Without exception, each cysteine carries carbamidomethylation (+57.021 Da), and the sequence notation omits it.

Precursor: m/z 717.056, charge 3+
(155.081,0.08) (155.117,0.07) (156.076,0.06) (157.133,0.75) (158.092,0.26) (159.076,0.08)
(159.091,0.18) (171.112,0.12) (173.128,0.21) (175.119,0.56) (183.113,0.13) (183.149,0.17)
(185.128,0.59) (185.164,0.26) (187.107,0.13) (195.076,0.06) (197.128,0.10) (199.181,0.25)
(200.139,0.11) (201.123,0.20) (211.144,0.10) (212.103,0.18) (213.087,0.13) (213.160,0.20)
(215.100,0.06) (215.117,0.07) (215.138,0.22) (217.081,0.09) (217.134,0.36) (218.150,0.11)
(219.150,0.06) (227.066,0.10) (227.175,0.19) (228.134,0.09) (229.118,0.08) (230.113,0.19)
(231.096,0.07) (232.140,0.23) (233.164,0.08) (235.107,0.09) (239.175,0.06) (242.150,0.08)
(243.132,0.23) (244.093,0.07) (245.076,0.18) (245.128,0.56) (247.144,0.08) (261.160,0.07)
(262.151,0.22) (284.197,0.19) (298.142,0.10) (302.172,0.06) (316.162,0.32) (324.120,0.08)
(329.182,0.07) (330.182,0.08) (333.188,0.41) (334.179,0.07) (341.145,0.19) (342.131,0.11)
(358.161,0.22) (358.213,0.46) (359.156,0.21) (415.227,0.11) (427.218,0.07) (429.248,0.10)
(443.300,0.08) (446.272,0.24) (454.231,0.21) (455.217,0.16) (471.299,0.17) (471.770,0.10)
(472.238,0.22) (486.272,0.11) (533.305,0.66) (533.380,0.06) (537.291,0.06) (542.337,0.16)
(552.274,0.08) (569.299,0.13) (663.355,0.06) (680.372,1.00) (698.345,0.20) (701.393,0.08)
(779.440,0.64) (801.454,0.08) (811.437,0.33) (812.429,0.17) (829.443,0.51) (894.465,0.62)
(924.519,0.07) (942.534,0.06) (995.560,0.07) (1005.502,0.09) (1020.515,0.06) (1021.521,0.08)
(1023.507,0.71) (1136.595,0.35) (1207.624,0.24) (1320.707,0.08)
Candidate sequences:
1. QTELPFLLAIEDVFSITGR [firm]
Modified residues: none; Monoisotopic mass: 2148.1467 Da; Bonds covered: 16 of 18; Neutral mass: 2148.146 Da
Assignments: int(LA-CO) 157.13 | y1-NH3 158.09 | int(TG) 159.08 | int(SI-CO) 173.13 | y1 175.12 | int(SI-H2O) 183.11 | int(LP-CO) 183.15 | int(LA) 185.13 | int(IT-H2O) 197.13 | int(LL-CO) 199.18 | int(SI) 201.12 | int(LP) 211.14 | b2-H2O 212.10 | b2-NH3 213.09 | y2-NH3 215.12 | int(IT) 215.14 | int(ED-CO) 217.08 | int(PF-CO) 217.13 | int(VF-CO) 219.15 | int(ED-H2O) 227.07 | int(LL) 227.18 | b2 230.11 | int(TE) 231.10 | y2 232.14 | int(FL-CO) 233.16 | int(FS) 235.11 | int(EL) 243.13 | int(ED) 245.08 | int(PF) 245.13 | int(VF) 247.14 | int(FL) 261.16 | int(SIT) 302.17 | y3-NH3 316.16 | y3 333.19 | b3-H2O 341.15 | b3-NH3 342.13 | int(IED) 358.16 | int(LPF) 358.21 | b3 359.16 | y4-NH3 429.25 | y4 446.27 | b4-H2O 454.23 | b4-NH3 455.22 | int(LPFL) 471.30 | b4 472.24 | y5 533.31 | int(PFLLA) 542.34 | b5 569.30 | y6 680.37 | b6-H2O 698.35 | y7 779.44 | a7 801.45 | b7-H2O 811.44 | b7 829.44 | y8 894.47 | b8-H2O 924.52 | b8 942.53 | b9-H2O 995.56 | y9-H2O 1005.50 | y9 1023.51 | y10 1136.60 | y11 1207.62 | y12 1320.71

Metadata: The enzyme used for digestion was trypsin. Precursors were fragmented using HCD.